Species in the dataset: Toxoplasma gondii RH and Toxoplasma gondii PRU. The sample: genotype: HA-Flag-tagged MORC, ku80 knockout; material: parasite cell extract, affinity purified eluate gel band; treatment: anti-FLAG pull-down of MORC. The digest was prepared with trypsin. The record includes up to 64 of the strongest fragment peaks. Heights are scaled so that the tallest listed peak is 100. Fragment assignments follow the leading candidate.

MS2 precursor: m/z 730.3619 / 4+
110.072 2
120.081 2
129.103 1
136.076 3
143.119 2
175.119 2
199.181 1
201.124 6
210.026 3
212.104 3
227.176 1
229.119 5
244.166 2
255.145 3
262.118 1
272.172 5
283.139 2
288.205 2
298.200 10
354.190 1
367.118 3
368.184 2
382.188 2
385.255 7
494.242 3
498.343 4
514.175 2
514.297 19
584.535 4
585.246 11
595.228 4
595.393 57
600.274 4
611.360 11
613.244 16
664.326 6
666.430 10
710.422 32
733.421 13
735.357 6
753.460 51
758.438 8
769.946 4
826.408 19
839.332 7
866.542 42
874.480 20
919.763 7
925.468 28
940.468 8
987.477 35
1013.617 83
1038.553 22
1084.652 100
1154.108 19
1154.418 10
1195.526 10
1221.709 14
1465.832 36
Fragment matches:
110.072,Imm-H
120.081,Imm-F
175.119,y1
199.181,internal-II-CO
201.124,a2
212.104,internal-PN
227.176,internal-II
229.119,b2
255.145,y2-NH3
272.172,y2
283.139,internal-PNA
298.200,y5 2+
382.188,internal-PFH
385.255,y3
498.343,y4
514.175,internal-EC(cam)SH
585.246,a5
595.228,b5-H2O
595.393,y5
611.360,y11 2+
613.244,b5
664.326,internal-PNAPFH
666.430,y6
733.421,y13 2+
753.460,y7
839.332,b7
866.542,y8
874.480,y16 2+
940.468,y26 3+
1013.617,y9
1084.652,y10
1221.709,y11
1465.832,y13
Leading candidate: VEC(cam)SHPEASSSPNAPFHAFLSAPIIPR (99%)
Formula: C130H196N36O39S | Precursor mass error: +0.1 ppm